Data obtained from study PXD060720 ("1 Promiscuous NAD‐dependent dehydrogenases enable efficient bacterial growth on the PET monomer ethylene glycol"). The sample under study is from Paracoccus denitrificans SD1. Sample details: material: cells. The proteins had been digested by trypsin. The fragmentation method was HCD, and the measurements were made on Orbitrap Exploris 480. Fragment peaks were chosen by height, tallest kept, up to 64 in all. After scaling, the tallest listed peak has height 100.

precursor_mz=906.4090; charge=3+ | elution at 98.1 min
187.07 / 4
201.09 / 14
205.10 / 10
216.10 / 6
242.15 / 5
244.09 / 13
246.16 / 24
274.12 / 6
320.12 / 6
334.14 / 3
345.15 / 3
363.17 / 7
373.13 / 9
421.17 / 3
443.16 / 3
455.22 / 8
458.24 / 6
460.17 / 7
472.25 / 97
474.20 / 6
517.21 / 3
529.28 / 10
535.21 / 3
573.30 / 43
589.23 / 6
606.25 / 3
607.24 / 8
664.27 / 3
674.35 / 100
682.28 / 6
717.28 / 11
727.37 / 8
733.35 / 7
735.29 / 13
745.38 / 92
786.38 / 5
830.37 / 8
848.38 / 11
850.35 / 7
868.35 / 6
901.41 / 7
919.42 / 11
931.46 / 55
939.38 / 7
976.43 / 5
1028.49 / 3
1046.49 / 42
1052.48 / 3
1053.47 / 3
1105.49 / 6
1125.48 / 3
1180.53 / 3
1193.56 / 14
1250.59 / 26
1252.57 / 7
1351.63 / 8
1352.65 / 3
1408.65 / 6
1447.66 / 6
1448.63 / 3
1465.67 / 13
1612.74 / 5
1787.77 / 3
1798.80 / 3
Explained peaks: y2 +AR (246.16); y4 +PE (472.25); y5 +T (573.30); y6 +T (674.35); y7 +A (745.38); y8 +W (931.46); y9 +D (1046.49); y10 +F (1193.56); y11 +G (1250.59); y12 +T (1351.63); y13 +G (1408.65); y14 +G (1465.67); y14++ (733.35); y15 +F (1612.74); y17 +GE (1798.80); b3 +GDA (244.09); b4 +E (373.13); b5 +S (460.17); b6 +F (607.24); b8 +GA (735.29); b9 +L (848.38); b10 +A (919.42); b11 +G (976.43); b12 +E (1105.49); y4-NH3 (455.22); y7-H2O (727.37); y9-H2O (1028.49); y14-H2O (1447.66); y14-NH3 (1448.63); b6-H2O (589.23); b8-H2O (717.28); b9-H2O (830.37); b10-H2O (901.41); a3 (216.10); int. DA (187.07); int. AE (201.09); int. FG (205.10); int. GAL (242.15); int. GFD (320.12); int. GEF (334.14); int. SFGA (363.17); int. ESFG (421.17); int. DWAT (474.20)
Proposed sequence: GDAESFGALAGEFGGTGFDWATTPEAR
Chance of being right: 0.99
Formula: C120H169N31O42
Monoisotopic mass: 2716.2041 Da
Error: +0.4 ppm
Intensity explained: 88%
Cleavages seen: 21 of 26
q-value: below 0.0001
Protein: D-lactate dehydrogenase (cytochrome) (Pden_2187, A1B435)
Location: 286-312
Measured neutral mass: 2716.205 Da